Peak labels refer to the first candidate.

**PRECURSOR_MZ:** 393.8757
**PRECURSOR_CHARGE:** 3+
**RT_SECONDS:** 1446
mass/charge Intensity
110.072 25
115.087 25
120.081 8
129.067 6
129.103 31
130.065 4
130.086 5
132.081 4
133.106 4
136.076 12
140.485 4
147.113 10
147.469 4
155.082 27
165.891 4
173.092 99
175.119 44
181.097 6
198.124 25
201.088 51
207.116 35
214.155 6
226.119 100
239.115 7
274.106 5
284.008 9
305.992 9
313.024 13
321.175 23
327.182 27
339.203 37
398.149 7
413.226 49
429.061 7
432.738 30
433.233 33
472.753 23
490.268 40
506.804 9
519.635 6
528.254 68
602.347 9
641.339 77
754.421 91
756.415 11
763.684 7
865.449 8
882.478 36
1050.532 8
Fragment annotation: 226.119 (PQ internal), 173.092 (a2), 754.421 (y6), 641.339 (y5), 528.254 (y4), 201.088 (b2), 413.226 (y3), 175.119 (y1), 490.268 (y8++), 339.203 (PQL internal), 882.478 (y7), 207.116 (y3++), 433.233 (y7-NH3++), 432.738 (y7-H2O++), 327.182 (y8+++), 198.124 (PQ-CO internal), 110.072 (H immonium), 321.175 (y5++), 865.449 (y7-NH3), 239.115 (TH internal)
Rank 1: AEPQLLDTHR
Est. probability: 0.99
Molecular formula: C50H82N16O17 | Mass error: +0.7 ppm | Intensity explained: 76% | From protein: Zinc finger protein 408 (ZNF408, Q9H9D4) | Protein positions: 654-663 | Observed mass: 1178.605 Da | Order taken from the database: A1-E2, T8-H9

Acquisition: Biological source: Homo sapiens. The data were collected using HCD fragmentation.